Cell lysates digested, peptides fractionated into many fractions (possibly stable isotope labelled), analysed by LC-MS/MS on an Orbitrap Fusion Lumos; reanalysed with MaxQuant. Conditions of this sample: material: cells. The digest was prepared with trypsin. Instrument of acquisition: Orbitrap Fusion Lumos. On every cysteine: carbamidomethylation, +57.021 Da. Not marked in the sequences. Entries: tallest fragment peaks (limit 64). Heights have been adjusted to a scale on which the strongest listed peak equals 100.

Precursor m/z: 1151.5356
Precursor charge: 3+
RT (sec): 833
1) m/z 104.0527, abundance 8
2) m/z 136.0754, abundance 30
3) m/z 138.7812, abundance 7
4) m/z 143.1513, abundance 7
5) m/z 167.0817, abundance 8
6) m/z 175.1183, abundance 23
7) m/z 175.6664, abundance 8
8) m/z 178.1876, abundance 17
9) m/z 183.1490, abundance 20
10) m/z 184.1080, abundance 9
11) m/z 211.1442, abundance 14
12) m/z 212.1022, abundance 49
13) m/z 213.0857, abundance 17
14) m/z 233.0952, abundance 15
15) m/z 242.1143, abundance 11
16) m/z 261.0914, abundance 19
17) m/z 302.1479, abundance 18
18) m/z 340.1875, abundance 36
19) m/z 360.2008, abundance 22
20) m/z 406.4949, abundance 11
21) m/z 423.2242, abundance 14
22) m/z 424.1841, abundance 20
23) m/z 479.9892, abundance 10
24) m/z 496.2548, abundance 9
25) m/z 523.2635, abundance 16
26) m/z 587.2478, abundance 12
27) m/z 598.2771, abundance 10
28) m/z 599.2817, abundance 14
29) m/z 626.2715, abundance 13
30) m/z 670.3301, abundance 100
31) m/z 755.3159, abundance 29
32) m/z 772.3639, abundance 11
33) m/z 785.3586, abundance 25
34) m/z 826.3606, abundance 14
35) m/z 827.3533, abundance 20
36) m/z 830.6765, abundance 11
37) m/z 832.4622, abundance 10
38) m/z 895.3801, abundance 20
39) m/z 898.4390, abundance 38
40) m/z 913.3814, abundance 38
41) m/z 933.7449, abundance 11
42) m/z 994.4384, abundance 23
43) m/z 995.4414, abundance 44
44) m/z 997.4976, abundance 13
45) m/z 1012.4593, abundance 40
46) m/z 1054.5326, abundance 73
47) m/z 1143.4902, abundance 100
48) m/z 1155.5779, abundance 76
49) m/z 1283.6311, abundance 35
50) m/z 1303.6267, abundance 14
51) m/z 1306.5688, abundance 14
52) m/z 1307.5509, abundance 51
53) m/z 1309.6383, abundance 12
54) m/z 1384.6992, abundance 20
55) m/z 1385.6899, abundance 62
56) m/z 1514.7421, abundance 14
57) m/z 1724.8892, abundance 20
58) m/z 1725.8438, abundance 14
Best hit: TLCNHEASVMYPNPDPLETQTGVLDFYGQR
How sure: 99%
Elemental formula: C150H226N40O50S2
Theoretical neutral mass: 3451.5813 Da
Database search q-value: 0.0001
Measured neutral mass: 3451.585 Da
Marked peaks: 104.0527 (imm(M)); 136.0754 (imm(Y)); 175.1183 (y1); 183.1490 (PL-CO internal); 184.1080 (PN-CO internal); 211.1442 (PL internal); 212.1022 (PN internal); 213.0857 (PD internal); 340.1875 (PLE internal); 360.2008 (y3); 423.2242 (PDPL internal); 424.1841 (PNPD internal); 523.2635 (y4); 598.2771 (a5); 626.2715 (b5); 670.3301 (y5); 755.3159 (b6); 785.3586 (y6); 826.3606 (b7); 895.3801 (b8-H2O); 898.4390 (y7); 913.3814 (b8); 994.4384 (b9-H2O); 995.4414 (b9-NH3); 997.4976 (y8); 1012.4593 (b9); 1054.5326 (y9); 1143.4902 (b10); 1155.5779 (y10); 1283.6311 (y11); 1306.5688 (b11); 1384.6992 (y12)